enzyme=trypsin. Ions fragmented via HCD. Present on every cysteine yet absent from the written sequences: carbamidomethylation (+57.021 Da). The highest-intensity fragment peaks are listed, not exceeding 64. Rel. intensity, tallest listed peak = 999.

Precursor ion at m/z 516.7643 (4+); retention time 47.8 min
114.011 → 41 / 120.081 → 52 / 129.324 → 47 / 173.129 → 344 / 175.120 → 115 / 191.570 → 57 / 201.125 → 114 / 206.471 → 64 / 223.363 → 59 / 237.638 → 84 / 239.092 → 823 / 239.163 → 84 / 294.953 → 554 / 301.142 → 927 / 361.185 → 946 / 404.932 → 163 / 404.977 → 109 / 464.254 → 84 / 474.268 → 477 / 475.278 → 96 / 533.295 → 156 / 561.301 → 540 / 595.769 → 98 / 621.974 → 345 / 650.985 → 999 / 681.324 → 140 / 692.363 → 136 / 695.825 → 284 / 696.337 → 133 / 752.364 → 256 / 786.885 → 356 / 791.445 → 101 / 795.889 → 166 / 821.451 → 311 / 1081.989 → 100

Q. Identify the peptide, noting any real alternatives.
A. ISAEDAM(ox)KHPFFLSLGER
Assignment confidence: 99%

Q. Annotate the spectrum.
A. {"175.120": "y1", "361.185": "y3", "474.268": "y4", "237.638": "y4^2", "561.301": "y5", "821.451": "y7", "533.295": "y9^2", "621.974": "y16^3", "650.985": "y17^3", "201.125": "b2", "695.825": "b12^2", "752.364": "b13^2", "795.889": "b14^2", "786.885": "b14-H2O^2", "173.129": "a2", "120.081": "imm. F"}

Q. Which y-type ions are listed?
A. y1, y3, y4, y5, y7, y9, y16 and y17.

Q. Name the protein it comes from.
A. Cyclin-dependent kinase 16 (CDK16, Q00536), residues 435 to 452.